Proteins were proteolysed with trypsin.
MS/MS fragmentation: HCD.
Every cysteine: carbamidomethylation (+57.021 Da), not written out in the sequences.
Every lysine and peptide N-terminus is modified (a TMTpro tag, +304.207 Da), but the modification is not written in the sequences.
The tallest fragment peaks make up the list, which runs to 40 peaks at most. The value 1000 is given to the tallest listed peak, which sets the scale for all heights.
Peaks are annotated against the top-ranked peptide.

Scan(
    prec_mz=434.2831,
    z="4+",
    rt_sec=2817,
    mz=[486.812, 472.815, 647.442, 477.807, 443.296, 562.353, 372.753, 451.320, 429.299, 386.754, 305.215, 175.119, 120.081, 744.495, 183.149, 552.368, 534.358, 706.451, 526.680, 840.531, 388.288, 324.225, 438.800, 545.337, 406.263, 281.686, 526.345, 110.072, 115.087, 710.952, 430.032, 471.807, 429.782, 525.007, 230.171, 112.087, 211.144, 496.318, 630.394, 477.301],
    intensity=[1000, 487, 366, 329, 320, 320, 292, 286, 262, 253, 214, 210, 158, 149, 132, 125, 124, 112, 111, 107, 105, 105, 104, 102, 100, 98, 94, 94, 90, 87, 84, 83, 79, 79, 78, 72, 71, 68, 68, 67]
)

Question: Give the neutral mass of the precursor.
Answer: 1733.103 Da, the result of (m/z minus 1.00728) times 4.

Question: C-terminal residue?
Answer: K, that is, lysine.

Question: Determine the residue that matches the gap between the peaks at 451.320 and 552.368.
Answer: The observed gap, 101.048, agrees with the residue mass of threonine (T), 101.048.

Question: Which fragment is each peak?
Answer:
y(1) +K	451.320
y(2) +T	552.368
b(1) +T	406.263
b(2)²⁺ +R	281.686
b(4)²⁺ +PI	386.754
b(5)²⁺ +L	443.296
b(6)²⁺ +S	486.812
y(2)-H2O	534.358
y(3)-H2O	647.442
y(3)-H2O²⁺	324.225
y(4)-H2O	744.495
y(4)-H2O²⁺	372.753
b(2)-NH3	545.337
b(6)-H2O²⁺	477.807
precursor-H2O⁴⁺	429.782
precursor-NH3⁴⁺	430.032
int(PI-CO)	183.149
int(PI)	211.144
Imm-R-NH3	112.087
intact tag	305.215

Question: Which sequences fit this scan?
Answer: TRPILSPLTK [very high, 99%]

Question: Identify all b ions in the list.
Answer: b1, b2, b4, b5 and b6.

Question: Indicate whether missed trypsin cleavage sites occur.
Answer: Missed cleavages: none.